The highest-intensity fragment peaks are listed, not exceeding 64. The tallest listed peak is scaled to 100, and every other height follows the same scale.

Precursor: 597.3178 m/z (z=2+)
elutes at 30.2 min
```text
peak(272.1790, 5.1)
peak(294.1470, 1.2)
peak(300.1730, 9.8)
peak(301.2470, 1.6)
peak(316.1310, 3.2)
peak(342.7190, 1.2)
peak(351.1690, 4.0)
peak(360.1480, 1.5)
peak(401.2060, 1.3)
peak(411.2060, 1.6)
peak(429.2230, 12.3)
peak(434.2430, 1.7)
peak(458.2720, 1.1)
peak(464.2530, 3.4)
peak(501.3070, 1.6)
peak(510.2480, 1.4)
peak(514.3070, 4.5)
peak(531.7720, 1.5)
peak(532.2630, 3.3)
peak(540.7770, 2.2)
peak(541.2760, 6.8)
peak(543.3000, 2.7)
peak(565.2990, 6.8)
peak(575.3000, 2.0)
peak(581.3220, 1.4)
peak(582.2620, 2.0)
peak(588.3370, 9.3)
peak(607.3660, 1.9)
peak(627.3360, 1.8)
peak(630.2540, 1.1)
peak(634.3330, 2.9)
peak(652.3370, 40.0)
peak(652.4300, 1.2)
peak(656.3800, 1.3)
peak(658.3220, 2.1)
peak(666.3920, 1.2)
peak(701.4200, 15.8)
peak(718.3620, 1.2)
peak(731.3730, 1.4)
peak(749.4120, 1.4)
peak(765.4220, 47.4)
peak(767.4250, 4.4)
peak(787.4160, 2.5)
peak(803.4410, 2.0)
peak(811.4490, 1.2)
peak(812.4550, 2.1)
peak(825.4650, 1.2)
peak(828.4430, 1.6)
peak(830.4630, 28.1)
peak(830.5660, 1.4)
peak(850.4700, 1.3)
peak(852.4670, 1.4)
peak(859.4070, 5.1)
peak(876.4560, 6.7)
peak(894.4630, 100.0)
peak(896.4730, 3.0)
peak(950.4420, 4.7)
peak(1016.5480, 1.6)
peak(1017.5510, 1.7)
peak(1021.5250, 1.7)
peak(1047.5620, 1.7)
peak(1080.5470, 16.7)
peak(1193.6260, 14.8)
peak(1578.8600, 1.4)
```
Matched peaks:
294.15,y2
351.17,y3
464.25,y4
565.30,y5
652.34,y6
765.42,y7
894.46,y8
1080.55,y9
540.78,y9²⁺
300.17,b2
501.31,y5-CH4SO
588.34,y6-CH4SO
634.33,y6-H2O
701.42,y7-CH4SO
830.46,y8-CH4SO
876.46,y8-H2O
1016.55,y9-CH4SO
531.77,y9-H2O²⁺
532.26,y9-NH3²⁺
411.21,b3-H2O
825.47,b7-H2O
272.18,a2
1193.63,parent
316.13,int WE
1017.55,y9-CH4SO 13C
Proposed peptide: LWEISTLGM[Oxidation]K
Chance of being right: 99%
Precursor error: +4.1 ppm | Share of listed intensity explained: 78% | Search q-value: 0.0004 | Precursor neutral mass: 1192.621 Da

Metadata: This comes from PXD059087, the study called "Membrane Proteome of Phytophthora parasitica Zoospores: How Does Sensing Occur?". The specimen is from Phytophthora nicotianae. enzyme=trypsin. These spectra were measured on timsTOF Pro.